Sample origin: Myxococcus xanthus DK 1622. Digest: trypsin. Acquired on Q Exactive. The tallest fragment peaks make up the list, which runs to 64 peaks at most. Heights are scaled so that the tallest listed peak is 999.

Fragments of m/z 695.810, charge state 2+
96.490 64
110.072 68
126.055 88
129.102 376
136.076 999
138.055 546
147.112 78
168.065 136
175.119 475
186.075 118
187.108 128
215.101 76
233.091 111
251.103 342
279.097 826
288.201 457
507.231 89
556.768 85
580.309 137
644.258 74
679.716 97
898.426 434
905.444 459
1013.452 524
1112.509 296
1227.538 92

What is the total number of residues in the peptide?
A total of 11 residues.

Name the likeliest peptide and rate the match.
YDVDSDETYRK
Conf.: 0.99

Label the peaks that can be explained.
immonium Y 136.076, b2 279.097, y8 1013.452, y7 898.426, y1-H2O 129.102, a2 251.103, y9 1112.509, internal DV-CO 187.108, y10 1227.538, y8++ 507.231, y9++ 556.768, y1 147.112, internal DV 215.101

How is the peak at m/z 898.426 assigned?
That peak, m/z 898.426, is y7: the last 7 residues (SDETYRK), charge 1+.

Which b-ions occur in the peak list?
b2.

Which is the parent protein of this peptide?
Cysteine desulfurase IscS (iscS, Q1D2G6), residues 153 to 163.

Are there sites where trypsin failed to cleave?
1 altogether: after R10.